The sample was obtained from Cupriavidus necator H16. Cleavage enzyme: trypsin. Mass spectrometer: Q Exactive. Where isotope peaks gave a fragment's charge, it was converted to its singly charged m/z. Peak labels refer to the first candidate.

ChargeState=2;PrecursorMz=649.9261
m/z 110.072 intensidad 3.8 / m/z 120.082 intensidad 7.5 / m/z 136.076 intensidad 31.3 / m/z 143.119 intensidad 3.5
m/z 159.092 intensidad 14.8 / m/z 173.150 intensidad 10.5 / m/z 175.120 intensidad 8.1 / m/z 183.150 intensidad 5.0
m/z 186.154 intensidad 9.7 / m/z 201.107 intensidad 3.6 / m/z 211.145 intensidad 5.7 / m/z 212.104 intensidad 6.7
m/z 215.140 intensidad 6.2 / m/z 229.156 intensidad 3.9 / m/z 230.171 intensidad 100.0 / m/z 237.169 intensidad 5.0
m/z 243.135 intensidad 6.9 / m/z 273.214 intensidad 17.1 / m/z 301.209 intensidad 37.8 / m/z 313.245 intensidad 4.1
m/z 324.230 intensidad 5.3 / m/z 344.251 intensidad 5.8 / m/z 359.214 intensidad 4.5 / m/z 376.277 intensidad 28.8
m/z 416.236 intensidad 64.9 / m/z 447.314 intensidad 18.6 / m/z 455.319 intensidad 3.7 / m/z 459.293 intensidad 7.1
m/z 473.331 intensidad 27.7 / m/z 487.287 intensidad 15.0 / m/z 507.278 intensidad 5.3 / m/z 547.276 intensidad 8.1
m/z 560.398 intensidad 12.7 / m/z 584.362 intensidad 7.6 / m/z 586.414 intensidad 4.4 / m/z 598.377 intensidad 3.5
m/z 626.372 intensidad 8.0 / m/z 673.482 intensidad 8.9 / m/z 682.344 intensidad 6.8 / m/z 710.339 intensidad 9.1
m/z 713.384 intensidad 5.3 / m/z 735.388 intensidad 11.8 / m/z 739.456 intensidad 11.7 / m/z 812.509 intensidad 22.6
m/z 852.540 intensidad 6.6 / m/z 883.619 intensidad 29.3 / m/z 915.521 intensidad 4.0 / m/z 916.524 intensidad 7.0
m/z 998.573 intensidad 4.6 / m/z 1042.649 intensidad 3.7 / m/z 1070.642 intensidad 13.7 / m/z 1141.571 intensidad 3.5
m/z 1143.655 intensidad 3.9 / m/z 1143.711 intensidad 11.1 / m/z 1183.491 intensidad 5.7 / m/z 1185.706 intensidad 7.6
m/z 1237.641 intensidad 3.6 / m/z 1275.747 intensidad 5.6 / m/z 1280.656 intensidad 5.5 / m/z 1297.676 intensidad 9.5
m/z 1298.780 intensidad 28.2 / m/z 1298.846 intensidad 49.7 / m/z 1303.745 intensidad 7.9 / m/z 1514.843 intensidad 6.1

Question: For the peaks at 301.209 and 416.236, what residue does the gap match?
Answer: Between the peaks lies a gap of 115.027, matching aspartate (D), for which the residue mass is 115.027.

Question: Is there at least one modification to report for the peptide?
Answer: Yes, the peptide carries a TMT 6/10/11-plex tag on the N-terminus and a TMT 6/10/11-plex tag on K8.

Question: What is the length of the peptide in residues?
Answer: Peptide length = 8 residues.

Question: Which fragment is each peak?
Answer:
376.277: y1 +K[+229.1629]
447.314: y2 +A
560.398: y3 +I
673.482: y4 +L
883.619: y6 +PI
301.209: b1 +[+229.1629]-A
416.236: b2 +D
626.372: b4 +PI
739.456: b5 +L
852.540: b6 +I
273.214: a1
598.377: a4
1298.846: precursor
324.230: int. PIL
230.171: whole tag

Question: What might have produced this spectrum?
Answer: [+229.1629]-ADPILIAK[+229.1629] 99%